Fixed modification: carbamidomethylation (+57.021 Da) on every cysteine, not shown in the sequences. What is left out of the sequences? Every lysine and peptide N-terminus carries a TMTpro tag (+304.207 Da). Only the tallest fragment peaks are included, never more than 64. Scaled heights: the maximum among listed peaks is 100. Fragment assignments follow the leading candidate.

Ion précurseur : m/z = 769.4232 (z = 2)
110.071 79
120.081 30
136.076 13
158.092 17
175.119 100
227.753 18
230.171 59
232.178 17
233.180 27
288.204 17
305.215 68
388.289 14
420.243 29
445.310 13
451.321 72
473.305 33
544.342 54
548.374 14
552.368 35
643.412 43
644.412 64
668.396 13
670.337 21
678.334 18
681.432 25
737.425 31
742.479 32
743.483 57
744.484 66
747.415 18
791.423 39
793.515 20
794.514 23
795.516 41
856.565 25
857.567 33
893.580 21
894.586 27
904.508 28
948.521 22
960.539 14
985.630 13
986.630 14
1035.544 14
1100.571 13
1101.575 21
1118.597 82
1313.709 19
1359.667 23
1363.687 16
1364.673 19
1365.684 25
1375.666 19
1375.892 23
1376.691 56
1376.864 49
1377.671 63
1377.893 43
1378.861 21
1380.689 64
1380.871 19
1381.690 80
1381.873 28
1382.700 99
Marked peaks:
175.119  y1 +R
288.204  y2 +L
747.415  y6
1118.597  y10
420.243  b1 +D
678.334  b4 +NSG
791.423  b5 +L
904.508  b6 +L
1035.544  b7 +M
158.092  y1-NH3
1101.575  y10-NH3
305.215  whole tag
Rank 1: DNSGLLMNTLR
Posterior probability: 99%
Calculated mass: 1536.8255 Da
Mass error: +4.1 ppm
Explained intensity: 20%
Backbone bonds with an ion: 7 of 10
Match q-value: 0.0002
From protein: ELL-associated factor 2 (EAF2, Q96CJ1)
Protein's organism: Homo sapiens
Observed mass: 1536.832 Da

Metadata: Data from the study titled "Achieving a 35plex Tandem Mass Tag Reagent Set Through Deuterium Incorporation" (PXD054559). Organism: Homo sapiens. Sample details: material: cells. enzyme=trypsin. The fragments were produced by HCD.